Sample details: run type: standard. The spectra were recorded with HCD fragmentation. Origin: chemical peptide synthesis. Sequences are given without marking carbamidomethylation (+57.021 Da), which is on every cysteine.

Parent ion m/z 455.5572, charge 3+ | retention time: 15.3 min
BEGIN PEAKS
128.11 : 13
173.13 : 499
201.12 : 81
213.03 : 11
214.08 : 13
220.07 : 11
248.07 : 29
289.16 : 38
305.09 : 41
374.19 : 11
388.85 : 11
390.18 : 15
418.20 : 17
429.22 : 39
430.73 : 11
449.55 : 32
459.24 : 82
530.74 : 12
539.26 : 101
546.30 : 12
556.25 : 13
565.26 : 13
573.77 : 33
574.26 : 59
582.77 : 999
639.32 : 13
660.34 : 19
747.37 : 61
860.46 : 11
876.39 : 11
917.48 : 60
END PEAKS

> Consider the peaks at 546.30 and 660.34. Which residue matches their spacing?
The observed gap, 114.04, agrees with the residue mass of asparagine (N), 114.04.

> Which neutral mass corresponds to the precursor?
A neutral mass of 1363.650 Da follows from (m/z − 1.00728) × 3.

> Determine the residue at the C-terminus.
It is arginine (R).

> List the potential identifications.
SISCGLSNKENR, 99%

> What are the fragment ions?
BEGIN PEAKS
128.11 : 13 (?)
173.13 : 499 (a2)
201.12 : 81 (b2)
213.03 : 11 (?)
214.08 : 13 (?)
220.07 : 11 (int. SC-CO)
248.07 : 29 (int. SC)
289.16 : 38 (y2)
305.09 : 41 (int. SCG)
374.19 : 11 (y6++)
388.85 : 11 (y10+++)
390.18 : 15 (?)
418.20 : 17 (y3)
429.22 : 39 (?)
430.73 : 11 (y7++)
449.55 : 32 (parent-H2O+++)
459.24 : 82 (y8++)
530.74 : 12 (y9-NH3++)
539.26 : 101 (y9++)
546.30 : 12 (y4)
556.25 : 13 (?)
565.26 : 13 (?)
573.77 : 33 (y10-H2O++)
574.26 : 59 (y10-NH3++)
582.77 : 999 (y10++)
639.32 : 13 (y11++)
660.34 : 19 (y5)
747.37 : 61 (y6)
860.46 : 11 (y7)
876.39 : 11 (?)
917.48 : 60 (y8)
END PEAKS